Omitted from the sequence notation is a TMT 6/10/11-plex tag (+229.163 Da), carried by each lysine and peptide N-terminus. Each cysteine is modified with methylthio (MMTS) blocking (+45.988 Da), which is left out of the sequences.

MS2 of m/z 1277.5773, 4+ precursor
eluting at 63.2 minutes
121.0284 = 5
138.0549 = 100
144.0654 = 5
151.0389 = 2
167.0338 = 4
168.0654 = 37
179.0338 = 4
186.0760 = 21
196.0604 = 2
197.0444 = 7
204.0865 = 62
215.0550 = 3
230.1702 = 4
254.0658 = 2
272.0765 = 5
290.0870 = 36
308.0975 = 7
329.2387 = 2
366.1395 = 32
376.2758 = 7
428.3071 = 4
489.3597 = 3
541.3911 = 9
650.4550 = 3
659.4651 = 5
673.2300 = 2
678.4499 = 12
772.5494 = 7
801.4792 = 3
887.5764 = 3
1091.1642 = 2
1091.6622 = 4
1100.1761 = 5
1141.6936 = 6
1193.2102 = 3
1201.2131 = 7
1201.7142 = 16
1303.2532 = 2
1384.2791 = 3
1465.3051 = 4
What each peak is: no assignments
First choice: not identified
Observed mass: 5106.280 Da

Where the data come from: The sample derives from Mus musculus. Conditions of this sample: strain: C57BL/6J; material: quadriceps muscle; extract: TiO2 phosphopeptide enrichment (acetyl-lysine flow-through); sex: male; mixed groups: young, aged, aged + Corylin, pooled reference. Proteolysis was carried out with trypsin. For these measurements the instrument was Orbitrap Fusion Lumos.